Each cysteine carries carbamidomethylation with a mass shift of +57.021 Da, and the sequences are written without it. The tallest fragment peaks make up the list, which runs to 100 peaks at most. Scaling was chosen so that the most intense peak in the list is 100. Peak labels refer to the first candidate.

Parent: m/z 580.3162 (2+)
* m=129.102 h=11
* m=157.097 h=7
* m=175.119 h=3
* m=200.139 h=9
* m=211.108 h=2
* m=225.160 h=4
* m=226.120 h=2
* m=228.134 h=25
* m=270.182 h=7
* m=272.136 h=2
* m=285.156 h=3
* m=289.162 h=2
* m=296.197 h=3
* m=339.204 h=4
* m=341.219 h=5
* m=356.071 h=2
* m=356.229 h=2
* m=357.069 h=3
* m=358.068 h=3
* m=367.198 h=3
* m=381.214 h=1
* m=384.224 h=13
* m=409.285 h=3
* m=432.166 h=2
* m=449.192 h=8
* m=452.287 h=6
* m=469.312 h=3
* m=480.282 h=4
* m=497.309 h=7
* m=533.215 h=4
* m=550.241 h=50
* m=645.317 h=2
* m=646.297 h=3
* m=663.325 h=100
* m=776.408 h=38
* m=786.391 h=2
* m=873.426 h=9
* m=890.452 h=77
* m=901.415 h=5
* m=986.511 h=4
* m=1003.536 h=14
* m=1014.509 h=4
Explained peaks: 175.119 (y_1 +R); 289.162 (y_2 +N); 449.192 (y_3 +C); 550.241 (y_4 +T); 663.325 (y_5 +I); 776.408 (y_6 +I); 890.452 (y_7 +N); 1003.536 (y_8 +I); 157.097 (b_2 +GV); 270.182 (b_3 +I); 384.224 (b_4 +N); 497.309 (b_5 +I); 272.136 (y_2-NH3); 432.166 (y_3-NH3); 533.215 (y_4-NH3); 645.317 (y_5-H2O); 646.297 (y_5-NH3); 873.426 (y_7-NH3); 986.511 (y_8-NH3); 367.198 (b_4-NH3); 480.282 (b_5-NH3); 129.102 (a_2); 356.229 (a_4); 469.312 (a_5); 200.139 (internal IN-CO); 228.134 (internal IN); 341.219 (internal INI)
Sequences that fit:
1. GVINIITCNR (99%)
PTMs: only the fixed ones | Formula: C48H86N16O15S | Calculated monoisotopic mass: 1158.6179 Da | Explained intensity: 90% | Bond coverage: 8 of 9 | Protein: Succinate-semialdehyde dehydrogenase, mitochondrial (LOC113497954, A0A7E5VZ48) | Measured neutral mass: 1158.618 Da | Order taken from the database: G1-V2

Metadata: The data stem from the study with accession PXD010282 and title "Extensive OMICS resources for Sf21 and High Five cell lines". Species in the dataset: Spodoptera frugiperda and Trichoplusia ni. Recorded for this sample: strain: High Five; material: cells; extract: tryptic peptides, high pH reversed-phase prefractionated; method: MaxQuant Andromeda peak list, HCD FTMS. Digest: trypsin. Fragments with a clear isotope pattern were recalculated as singly charged ions.